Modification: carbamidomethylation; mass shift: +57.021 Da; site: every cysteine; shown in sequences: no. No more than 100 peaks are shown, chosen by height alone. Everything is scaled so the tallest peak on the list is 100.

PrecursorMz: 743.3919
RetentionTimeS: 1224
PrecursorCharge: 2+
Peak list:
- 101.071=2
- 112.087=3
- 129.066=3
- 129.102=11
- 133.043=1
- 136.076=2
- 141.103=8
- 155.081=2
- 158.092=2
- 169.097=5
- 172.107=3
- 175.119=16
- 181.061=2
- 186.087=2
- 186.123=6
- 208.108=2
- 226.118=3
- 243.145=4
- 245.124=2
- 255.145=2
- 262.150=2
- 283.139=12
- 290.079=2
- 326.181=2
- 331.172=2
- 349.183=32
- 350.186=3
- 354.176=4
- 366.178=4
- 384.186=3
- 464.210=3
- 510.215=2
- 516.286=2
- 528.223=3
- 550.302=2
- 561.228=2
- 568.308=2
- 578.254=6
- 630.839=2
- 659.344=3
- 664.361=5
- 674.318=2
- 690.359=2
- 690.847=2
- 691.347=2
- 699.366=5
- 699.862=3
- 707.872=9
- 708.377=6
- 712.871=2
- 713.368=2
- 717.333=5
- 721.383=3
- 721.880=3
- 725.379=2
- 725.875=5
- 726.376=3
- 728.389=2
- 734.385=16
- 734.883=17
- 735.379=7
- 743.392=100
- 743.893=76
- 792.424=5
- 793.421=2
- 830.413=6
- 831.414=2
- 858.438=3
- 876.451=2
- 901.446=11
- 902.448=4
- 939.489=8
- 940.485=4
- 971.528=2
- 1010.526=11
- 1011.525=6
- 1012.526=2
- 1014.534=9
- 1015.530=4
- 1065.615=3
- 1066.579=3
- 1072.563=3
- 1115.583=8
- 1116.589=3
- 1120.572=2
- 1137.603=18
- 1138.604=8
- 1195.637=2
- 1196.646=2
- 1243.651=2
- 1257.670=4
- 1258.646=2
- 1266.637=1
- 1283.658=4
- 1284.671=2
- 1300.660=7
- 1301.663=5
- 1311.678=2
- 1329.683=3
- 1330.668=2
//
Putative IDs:
1. APGQTLALRNDSSR, 0.99
Modified residues: none; Chemical formula: C60H104N22O22; Share of listed intensity explained: 75%; Residues whose order the peaks leave open: A7-R9
Peak annotations: 101.071 immonium Q; 112.087 immonium R-NH3; 141.103 a2; 155.081 PG internal; 158.092 y1-NH3; 169.097 b2; 175.119 y1; 186.087 GQ internal; 208.108 b3-H2O; 226.118 b3; 245.124 y2-NH3; 262.150 y2; 283.139 PGQ internal; 326.181 a4; 331.172 y3-H2O; 349.183 y3; 350.186 y3 M+1; 354.176 b4; 384.186 PGQT internal; 464.210 y4; 516.286 y9²⁺; 550.302 b6-H2O; 561.228 y5-NH3; 568.308 b6; 578.254 y5; 630.839 y11²⁺; 659.344 y12²⁺; 699.366 y13-NH3²⁺; 699.862 y13-NH3²⁺ M+1; 707.872 y13²⁺; 708.377 y13²⁺ M+1; 717.333 y6-NH3; 734.385 precursor-H2O²⁺; 734.883 precursor-NH3²⁺; 735.379 precursor-NH3²⁺ M+1; 743.392 precursor²⁺; 743.893 precursor²⁺ M+1; 830.413 y7-NH3; 831.414 y7-NH3 M+1; 901.446 y8-NH3; 902.448 y8-NH3 M+1; 1014.534 y9-NH3; 1015.530 y9-NH3 M+1; 1115.583 y10-NH3; 1116.589 y10-NH3 M+1; 1120.572 b11-NH3; 1137.603 b11; 1138.604 b11 M+1; 1243.651 y11-NH3; 1300.660 y12-NH3; 1301.663 y12-NH3 M+1; 1311.678 b13

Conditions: The sample: run type: standard. Peptide fragmentation: HCD. Sample: chemically synthesised peptides.